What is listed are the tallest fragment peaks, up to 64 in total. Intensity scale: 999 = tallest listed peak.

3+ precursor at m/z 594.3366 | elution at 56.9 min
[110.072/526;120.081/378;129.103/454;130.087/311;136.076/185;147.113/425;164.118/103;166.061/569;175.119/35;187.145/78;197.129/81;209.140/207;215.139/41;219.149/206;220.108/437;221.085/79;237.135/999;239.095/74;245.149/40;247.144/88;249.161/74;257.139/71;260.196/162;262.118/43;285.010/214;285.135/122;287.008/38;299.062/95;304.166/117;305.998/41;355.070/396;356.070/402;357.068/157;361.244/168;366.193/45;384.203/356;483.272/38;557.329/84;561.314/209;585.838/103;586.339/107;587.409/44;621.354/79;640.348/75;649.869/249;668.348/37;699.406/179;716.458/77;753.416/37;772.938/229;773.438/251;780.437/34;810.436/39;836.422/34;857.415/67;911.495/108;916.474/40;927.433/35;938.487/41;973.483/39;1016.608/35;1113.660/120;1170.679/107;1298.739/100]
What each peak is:
m/z 110.072: immonium H
m/z 120.081: immonium F
m/z 129.103: y1-H2O
m/z 130.087: y1-NH3
m/z 147.113: y1
m/z 187.145: internal IT-CO
m/z 197.129: internal IT-H2O
m/z 209.140: a2
m/z 215.139: internal IT
m/z 219.149: internal FV-CO
m/z 237.135: b2
m/z 247.144: internal FV
m/z 257.139: internal HF-CO
m/z 260.196: y2
m/z 285.135: internal HF
m/z 304.166: internal FVG
m/z 361.244: y3
m/z 366.193: b3-H2O
m/z 384.203: b3
m/z 483.272: b4
m/z 557.329: y10++
m/z 561.314: y16+++
m/z 585.838: y11++
m/z 586.339: y11++ isotope
m/z 587.409: y5
m/z 621.354: y12++
m/z 649.869: y13++
m/z 668.348: b7
m/z 699.406: y14++
m/z 716.458: y6
m/z 772.938: y15++
m/z 773.438: y15++ isotope
m/z 1016.608: y9
m/z 1113.660: y10
m/z 1170.679: y11
m/z 1298.739: y13
Assignment: VHFVGAGPGDKELITLK
Chance of being right: 99%
Molecular formula: C82H133N21O23 | Mass error: -0.2 ppm | Share of listed intensity explained: 66% | Backbone bonds with an ion: 13 of 16 | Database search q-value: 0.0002 | Taxon: Clostridioides difficile

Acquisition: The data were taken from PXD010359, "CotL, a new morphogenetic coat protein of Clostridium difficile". The biological material was derived from Clostridioides difficile 630. Conditions of this sample: strain: 630; material: spores; extract: total spore proteins, urea 8 M. Digestion enzyme: trypsin. Fragment spectra were generated by HCD and measured on Q Exactive HF.